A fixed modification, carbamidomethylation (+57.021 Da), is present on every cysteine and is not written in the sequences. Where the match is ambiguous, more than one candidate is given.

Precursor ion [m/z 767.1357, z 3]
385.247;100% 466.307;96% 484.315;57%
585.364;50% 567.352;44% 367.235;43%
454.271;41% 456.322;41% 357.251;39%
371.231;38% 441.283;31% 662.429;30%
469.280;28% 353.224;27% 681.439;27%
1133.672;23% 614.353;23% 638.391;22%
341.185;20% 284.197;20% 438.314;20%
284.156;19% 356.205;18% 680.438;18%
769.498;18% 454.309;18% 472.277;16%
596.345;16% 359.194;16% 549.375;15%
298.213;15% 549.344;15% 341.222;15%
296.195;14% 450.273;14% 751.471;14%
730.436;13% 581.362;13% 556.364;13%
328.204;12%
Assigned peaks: b3 (284.197) | y6-NH3++ (328.204) | y3 (357.251) | internal-GTVT (359.194) | b4-H2O (367.235) | internal-LGTV (371.231) | b4 (385.247) | a5 (456.322) | b5-H2O (466.307) | b5 (484.315) | b6-H2O (567.352) | b6 (585.364) | b7-H2O (680.438) | y14++ (730.436) | b8-H2O (751.471) | y10 (1133.672)
Top candidate: LLGTVTIAAGGVLPNIHTTLLPK (0.90)
Molecular formula: C106H183N27O29
Monoisotopic mass: 2298.3675 Da
Error: +7.7 ppm
Share of listed intensity explained: 56%
Cleavages seen: 7 of 22
Species: Hordeum vulgare
Order not shown by the fragments: L1-G3, I7-A9, G10-L13, P14-L20, L21-K23

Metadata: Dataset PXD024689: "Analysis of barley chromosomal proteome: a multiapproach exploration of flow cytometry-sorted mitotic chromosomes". Taxonomy: Hordeum vulgare. Experimental condition: strain: Morex. The proteins had been digested by trypsin. Acquisition instrument: maXis.